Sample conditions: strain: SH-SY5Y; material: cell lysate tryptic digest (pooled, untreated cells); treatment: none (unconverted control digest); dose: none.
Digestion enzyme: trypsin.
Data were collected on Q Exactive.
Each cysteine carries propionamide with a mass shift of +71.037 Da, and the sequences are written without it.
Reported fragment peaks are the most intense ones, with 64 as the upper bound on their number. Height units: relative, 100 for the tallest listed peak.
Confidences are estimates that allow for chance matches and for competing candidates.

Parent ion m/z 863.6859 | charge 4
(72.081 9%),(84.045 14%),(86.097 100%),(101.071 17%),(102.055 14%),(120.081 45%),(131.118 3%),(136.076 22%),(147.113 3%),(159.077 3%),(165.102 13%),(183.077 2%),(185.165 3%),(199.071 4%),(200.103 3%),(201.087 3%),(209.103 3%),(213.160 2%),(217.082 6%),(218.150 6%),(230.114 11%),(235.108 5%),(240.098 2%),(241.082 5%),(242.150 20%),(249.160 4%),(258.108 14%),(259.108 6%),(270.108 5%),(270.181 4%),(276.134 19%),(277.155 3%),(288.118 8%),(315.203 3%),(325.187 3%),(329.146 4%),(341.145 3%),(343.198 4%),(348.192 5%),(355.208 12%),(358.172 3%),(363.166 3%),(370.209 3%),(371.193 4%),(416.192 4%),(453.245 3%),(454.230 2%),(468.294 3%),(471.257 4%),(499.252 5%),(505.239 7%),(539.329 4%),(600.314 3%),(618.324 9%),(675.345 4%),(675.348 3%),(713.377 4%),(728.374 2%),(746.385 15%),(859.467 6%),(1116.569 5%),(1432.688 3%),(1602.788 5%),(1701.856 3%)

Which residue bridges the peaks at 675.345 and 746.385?
The step is 71.040; alanine (A) has residue mass 71.037 and matches it.

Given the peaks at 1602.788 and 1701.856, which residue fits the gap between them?
The step is 99.068; valine (V) has residue mass 99.068 and matches it.

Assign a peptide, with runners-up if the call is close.
FQSAAIGALQEASEAYLVGLFEDTNLCAIHAK
Confidence: 99%
Other possibilities: none in contention

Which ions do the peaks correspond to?
147.113 -> y1+, 218.150 -> y2+, 355.208 -> y3+, 468.294 -> y4+, 539.329 -> y5+, 713.377 -> y6+, 1432.688 -> y12+, 1602.788 -> y14+, 1701.856 -> y15+, 276.134 -> b2+, 363.166 -> b3+, 505.239 -> b5+, 618.324 -> b6+, 675.345 -> b7+, 746.385 -> b8+, 859.467 -> b9+, 1116.569 -> b11+, 259.108 -> b2-NH3+, 416.192 -> b4-H2O+, 600.314 -> b6-H2O+, 728.374 -> b8-H2O+, 159.077 -> int. SA, 183.077 -> int. EA-H2O, 185.165 -> int. LV-CO, 199.071 -> int. SE-H2O, 201.087 -> int. EA, 209.103 -> int. HA, 213.160 -> int. LV, 217.082 -> int. SE, 230.114 -> int. SAA, 235.108 -> int. AY, 240.098 -> int. QE-H2O, 242.150 -> int. LQ, 249.160 -> int. YL-CO, 258.108 -> int. QE, 270.108 -> int. EAS-H2O, 270.181 -> int. LVG, 277.155 -> int. YL, 288.118 -> int. EAS, 329.146 -> int. QEA, 343.198 -> int. SAAI, 348.192 -> int. AYL, 358.172 -> int. QSAA, 370.209 -> int. GALQ, 371.193 -> int. LQE, 72.081 -> imm V, 84.045 -> imm E-H2O, 86.097 -> imm L/I, 101.071 -> imm Q, 102.055 -> imm E, 120.081 -> imm F, 136.076 -> imm Y

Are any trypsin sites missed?
No missed sites.

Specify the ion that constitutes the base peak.
At m/z 86.097 the ion is imm L/I, which denotes the immonium ion of leucine or isoleucine.